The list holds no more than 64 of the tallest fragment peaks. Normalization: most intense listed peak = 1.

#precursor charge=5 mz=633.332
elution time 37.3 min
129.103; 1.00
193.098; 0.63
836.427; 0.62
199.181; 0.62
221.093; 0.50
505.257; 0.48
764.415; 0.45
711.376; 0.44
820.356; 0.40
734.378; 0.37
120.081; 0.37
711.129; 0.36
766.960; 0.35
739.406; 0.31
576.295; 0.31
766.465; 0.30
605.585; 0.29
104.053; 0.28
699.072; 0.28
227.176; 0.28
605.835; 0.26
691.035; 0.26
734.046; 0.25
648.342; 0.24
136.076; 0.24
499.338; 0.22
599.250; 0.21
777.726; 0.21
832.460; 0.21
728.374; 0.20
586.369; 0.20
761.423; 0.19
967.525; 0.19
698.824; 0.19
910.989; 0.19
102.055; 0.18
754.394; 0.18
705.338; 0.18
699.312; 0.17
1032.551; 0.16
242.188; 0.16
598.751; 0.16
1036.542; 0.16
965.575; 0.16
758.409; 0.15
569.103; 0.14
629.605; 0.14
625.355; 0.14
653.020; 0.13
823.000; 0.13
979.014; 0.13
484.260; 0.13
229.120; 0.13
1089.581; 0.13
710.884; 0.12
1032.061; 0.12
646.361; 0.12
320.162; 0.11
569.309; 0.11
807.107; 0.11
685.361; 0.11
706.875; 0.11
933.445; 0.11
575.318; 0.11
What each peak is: y(5) (625.355); y(6) +E (754.394); y(16)++ (979.014); y(16)+++ (653.020); y(17)+++ +N (691.035); y(18)+++ +E (734.046); y(19)+++ +M (777.726); b(6) (648.342); b(7) +L (761.423); b(8) +A (832.460); immonium E (102.055); immonium M (104.053); immonium F (120.081); y(18)+++ M+1 (734.378)
Suggested sequence: SVKFADLAMENGFEVRPEFLKELEAHR 90%
PTMs: none
Chemical formula: C142H220N38O42S
Bond coverage: 8 of 26
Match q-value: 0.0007
Protein: TPR domain protein (DVU_3272, Q726A1)
Order not fixed by the main ion series: S1-D6, G12-K21, L23-R27

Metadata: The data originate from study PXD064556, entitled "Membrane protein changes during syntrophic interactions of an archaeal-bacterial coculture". Species listed for the study: Nitratidesulfovibrio vulgaris str. Hildenborough and Methanococcus maripaludis S2. Experimental condition: material: whole cells; medium: CCMA medium, anaerobic, 37 °C; time: stationary phase. Cleaved with trypsin. MS instrument: Orbitrap Exploris 480 | fragmentation: HCD.